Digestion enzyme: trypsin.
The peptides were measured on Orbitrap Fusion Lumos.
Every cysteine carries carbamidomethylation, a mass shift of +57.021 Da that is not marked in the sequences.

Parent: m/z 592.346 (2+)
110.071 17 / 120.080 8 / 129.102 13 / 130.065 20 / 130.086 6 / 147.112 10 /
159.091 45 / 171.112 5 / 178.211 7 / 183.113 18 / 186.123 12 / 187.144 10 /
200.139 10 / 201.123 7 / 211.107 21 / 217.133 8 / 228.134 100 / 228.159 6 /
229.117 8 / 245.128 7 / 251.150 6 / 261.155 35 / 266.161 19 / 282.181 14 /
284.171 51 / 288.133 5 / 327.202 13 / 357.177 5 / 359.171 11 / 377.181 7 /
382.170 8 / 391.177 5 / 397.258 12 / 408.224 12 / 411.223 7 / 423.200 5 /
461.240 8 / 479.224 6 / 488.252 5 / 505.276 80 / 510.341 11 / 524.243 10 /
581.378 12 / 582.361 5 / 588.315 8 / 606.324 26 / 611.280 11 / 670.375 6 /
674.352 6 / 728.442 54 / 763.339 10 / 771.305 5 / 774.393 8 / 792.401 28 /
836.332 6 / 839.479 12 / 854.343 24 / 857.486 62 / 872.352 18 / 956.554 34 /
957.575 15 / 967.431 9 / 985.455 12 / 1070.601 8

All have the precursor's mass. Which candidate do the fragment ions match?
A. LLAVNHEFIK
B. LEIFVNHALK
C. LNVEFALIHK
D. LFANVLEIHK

Candidate C, LNVEFALIHK.

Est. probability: 0.99
Ions assigned:
147.11,y1
284.17,y2
397.26,y3
510.34,y4
581.38,y5
728.44,y6
857.49,y7
956.55,y8
1070.60,y9
228.13,b2
327.20,b3
674.35,b6
129.10,y1-H2O
130.09,y1-NH3
266.16,y2-H2O
839.48,y7-H2O
211.11,b2-NH3
200.14,a2
201.12,int. VE-CO
229.12,int. VE
251.15,int. IH
461.24,int. EFAL
110.07,H immonium
120.08,F immonium